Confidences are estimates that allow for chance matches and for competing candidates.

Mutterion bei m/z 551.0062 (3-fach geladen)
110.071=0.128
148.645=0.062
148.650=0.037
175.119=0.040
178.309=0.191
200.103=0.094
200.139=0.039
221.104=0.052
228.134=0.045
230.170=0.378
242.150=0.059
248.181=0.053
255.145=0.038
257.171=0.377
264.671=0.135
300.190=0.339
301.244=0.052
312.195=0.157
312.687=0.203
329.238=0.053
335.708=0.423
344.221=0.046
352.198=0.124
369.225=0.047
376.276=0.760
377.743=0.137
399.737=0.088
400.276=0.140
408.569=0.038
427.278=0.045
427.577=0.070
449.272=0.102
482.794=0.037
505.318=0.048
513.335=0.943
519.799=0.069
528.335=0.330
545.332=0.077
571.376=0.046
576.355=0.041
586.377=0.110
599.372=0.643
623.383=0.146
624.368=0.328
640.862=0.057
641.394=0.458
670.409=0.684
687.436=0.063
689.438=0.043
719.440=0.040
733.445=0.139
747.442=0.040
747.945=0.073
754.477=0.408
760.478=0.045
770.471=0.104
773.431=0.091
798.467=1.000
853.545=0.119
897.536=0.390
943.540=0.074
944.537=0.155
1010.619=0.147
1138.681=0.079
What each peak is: y1 at 376.276 | y2 at 513.335 | y2++ at 257.171 | y3 at 641.394 | y4 at 754.477 | y4++ at 377.743 | y5 at 853.545 | y5++ at 427.278 | b2 at 400.276 | b3 at 528.335 | b4 at 599.372 | b5 at 670.409 | b6 at 798.467 | b7 at 897.536 | b8 at 1010.619 | b9 at 1138.681 | y3-H2O at 623.383 | y3-NH3 at 624.368 | y3-NH3++ at 312.687 | y4-NH3++ at 369.225 | y6-NH3++ at 482.794 | a4 at 571.376 | a6 at 770.471 | precursor-NH3+++ at 545.332 | internal QA at 200.103 | internal VQ-CO at 200.139 | internal VQ at 228.134 | internal LQ at 242.150 | imm. H at 110.071 | cleaved tag at 230.170
Proposed sequence: [+229.1629]-AVQAAQVLQHK[+229.1629] [99%]
Molecular formula: C68[13C]8H129N19[15N]2O19
Calculated mass: 1649.9983 Da
Mass error: -0.9 ppm
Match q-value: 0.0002
Order taken from the database: A1-V2

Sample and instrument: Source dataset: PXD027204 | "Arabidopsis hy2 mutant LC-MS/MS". The sample was taken from Arabidopsis thaliana. Sample details: strain: Col-4; material: seedlings; genotype: wild type; medium: half-strength Murashige and Skoog, 1% sucrose, agar; fraction: 5. Enzyme used for proteolysis: trypsin. Instrument and fragmentation method: Orbitrap Fusion Lumos, HCD.